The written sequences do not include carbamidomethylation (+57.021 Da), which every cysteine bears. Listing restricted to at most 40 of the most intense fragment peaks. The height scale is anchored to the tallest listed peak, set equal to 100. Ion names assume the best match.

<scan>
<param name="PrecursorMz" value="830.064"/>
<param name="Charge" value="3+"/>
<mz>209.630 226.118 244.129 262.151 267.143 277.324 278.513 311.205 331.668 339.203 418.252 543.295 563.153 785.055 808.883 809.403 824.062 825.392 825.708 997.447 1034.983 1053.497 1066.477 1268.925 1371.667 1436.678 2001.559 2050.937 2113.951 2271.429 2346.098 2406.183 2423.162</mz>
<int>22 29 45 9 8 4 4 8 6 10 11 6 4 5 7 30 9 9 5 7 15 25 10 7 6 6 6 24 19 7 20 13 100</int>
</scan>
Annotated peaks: {"y2": 262.151, "y3": 418.252, "y3++": 209.630, "y4++": 267.143, "y8": 1053.497, "y19": 2346.098, "b3": 244.129, "y17-H2O": 2113.951, "b3-H2O": 226.118, "b4-H2O": 339.203, "b6-H2O": 543.295, "precursor-H2O+++": 824.062}
Candidate peptides:
  AATLGFVDLM(ox)REDYVEEDRSR: probable, 90%
PTMs: oxidation on M10 | Cleavages seen: 6 of 20 | From protein: Ribulose bisphosphate carboxylase large chain (cbbL, Q44176) | Location: 335-355 | Stretches of unproven order: L4-D13, Y14-E17, S20-R21

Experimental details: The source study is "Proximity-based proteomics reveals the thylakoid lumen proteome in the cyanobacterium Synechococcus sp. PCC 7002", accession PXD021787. The study's record names Synechococcus sp. and Picosynechococcus sp. PCC 7002. Conditions of this sample: strain: PCC 7002; material: cells; medium: A+ medium, 37 °C, continuous light; treatment: biotin-phenol 2.5 mM 30 min then H2O2 10 mM 1 min (APEX2 labelling); extract: streptavidin enrichment of biotinylated proteins, on-bead trypsin digest. Enzyme used for proteolysis: trypsin. Note that the instrument was Q Exactive HF-X. Where isotope peaks gave a fragment's charge, it was converted to its singly charged m/z.